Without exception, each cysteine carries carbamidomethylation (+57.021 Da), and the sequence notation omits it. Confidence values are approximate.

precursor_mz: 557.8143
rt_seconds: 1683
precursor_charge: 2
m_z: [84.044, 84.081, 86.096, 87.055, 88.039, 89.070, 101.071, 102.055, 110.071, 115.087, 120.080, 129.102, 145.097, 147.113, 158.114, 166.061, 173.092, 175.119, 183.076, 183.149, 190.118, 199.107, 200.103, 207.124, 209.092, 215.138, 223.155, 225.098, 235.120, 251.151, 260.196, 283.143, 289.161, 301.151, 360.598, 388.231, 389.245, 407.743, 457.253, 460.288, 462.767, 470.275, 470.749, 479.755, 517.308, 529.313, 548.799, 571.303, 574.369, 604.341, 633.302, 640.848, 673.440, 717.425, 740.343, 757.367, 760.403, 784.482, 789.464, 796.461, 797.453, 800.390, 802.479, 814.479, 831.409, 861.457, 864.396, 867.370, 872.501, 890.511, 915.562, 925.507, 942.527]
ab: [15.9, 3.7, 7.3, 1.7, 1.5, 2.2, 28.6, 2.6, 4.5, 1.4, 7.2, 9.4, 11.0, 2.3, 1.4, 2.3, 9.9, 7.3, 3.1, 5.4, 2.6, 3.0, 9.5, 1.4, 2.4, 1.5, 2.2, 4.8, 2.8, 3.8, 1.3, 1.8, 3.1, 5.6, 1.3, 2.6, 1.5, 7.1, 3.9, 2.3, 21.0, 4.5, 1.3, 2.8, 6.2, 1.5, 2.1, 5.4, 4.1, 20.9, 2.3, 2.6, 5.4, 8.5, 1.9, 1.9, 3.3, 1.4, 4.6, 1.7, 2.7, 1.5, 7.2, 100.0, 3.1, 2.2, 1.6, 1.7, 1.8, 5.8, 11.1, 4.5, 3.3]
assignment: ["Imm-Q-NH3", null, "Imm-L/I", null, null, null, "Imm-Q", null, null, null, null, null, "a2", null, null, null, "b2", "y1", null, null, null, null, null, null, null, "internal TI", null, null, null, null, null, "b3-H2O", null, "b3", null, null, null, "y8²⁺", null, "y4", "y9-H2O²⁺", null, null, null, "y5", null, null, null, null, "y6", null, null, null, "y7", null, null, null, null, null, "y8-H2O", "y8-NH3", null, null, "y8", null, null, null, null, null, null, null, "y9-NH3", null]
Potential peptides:
#1 TAQPISGATIR [0.99]
Elemental formula: C47H83N15O16
Monoisotopic mass: 1113.6142 Da
Share of listed intensity explained: 60%
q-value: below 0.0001
Taxon: Toxoplasma gondii
Measured neutral mass: 1113.614 Da
Likely co-fragmented peptide: AQLEVASLKR, charge 2, m/z 557.83; its peaks: b2 200.103, y5 574.369, y6 673.440, y7 802.479, y8 915.562

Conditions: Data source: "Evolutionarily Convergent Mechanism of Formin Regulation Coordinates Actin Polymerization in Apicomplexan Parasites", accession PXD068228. Biological source: Toxoplasma gondii ME49. The digesting enzyme was trypsin. Data were collected on Orbitrap Eclipse.